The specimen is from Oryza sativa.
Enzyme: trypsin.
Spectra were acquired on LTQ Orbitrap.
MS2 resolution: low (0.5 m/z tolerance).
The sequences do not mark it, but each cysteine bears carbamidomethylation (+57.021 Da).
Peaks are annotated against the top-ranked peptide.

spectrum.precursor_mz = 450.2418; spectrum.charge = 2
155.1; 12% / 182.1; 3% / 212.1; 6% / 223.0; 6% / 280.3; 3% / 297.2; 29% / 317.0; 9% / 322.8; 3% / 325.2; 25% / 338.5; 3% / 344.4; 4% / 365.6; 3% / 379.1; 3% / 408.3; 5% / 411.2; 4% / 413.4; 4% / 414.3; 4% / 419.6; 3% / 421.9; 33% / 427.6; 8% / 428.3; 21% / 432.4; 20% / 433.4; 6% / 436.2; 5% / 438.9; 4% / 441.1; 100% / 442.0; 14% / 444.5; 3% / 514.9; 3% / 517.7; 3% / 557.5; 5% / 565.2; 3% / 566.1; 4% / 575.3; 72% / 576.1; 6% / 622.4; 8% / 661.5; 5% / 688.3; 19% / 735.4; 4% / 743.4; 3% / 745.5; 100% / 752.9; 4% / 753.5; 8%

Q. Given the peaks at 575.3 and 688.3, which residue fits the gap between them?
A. The step is 113.0; leucine or isoleucine (L/I) has residue mass 113.1 and matches it.

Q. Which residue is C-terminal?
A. The residue is lysine (K).

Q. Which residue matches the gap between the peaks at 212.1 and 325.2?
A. Gap: 113.1 | Match: leucine or isoleucine (L/I) | Residue mass: 113.1

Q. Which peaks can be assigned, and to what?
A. y5 = 575.3; y6 +L = 688.3; y7 +G = 745.5; y8²⁺ +P = 421.9; b2 +GP = 155.1; b3 +G = 212.1; b4 +L = 325.2; b8 = 753.5; y4-H2O = 428.3; b5-H2O = 436.2; b6-H2O = 565.2; b7-H2O = 622.4; b8-H2O = 735.4; a4 = 297.2; precursor-H2O²⁺ = 441.1; y5 isotope = 576.1

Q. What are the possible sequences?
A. GPGLEEGLK - high

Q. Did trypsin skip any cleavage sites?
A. Zero.

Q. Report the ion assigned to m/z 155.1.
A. The m/z 155.1 peak is b2, meaning the first 2 residues (GP), charge 1+.